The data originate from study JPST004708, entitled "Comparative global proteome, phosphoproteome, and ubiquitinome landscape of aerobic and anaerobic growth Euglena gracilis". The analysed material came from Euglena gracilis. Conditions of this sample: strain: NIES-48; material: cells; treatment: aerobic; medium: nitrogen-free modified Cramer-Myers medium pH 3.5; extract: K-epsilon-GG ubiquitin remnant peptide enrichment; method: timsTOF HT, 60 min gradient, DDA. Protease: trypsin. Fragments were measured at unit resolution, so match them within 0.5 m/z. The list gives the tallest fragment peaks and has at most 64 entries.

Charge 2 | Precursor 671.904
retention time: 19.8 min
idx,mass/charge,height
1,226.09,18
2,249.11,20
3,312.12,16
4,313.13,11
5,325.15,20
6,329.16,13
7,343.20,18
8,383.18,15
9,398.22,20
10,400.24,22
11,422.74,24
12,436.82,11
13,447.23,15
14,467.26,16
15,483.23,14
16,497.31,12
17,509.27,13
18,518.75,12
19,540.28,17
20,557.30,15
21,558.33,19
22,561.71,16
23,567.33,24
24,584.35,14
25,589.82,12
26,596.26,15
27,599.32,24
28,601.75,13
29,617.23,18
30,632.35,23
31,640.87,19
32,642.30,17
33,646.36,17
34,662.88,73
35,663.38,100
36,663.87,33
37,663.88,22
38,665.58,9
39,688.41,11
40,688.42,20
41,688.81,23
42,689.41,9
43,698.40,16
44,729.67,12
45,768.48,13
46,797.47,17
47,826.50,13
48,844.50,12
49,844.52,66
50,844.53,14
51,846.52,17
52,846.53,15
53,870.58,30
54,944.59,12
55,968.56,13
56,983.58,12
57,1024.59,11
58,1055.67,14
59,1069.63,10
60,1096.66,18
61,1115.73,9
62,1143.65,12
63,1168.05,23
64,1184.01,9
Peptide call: QTVAVGVIKSVNK
Probability: 98%
Calculated mass: 1341.7980 Da; Matched intensity: 33%; Order not fixed by the main ion series: Q1-V3, G6-V7, V11-K13
What each peak is:
- 447.23: y4
- 688.42: y6
- 844.52: y8
- 422.74: y8^2+
- 329.16: b3
- 400.24: b4
- 768.48: b8
- 983.58: b10
- 343.20: y3-NH3
- 558.33: y5-NH3
- 826.50: y8-H2O
- 1096.66: y11-NH3
- 312.12: b3-NH3
- 383.18: b4-NH3
- 557.30: y5-H2O or y11^2+
- 663.38: p-H2O^2+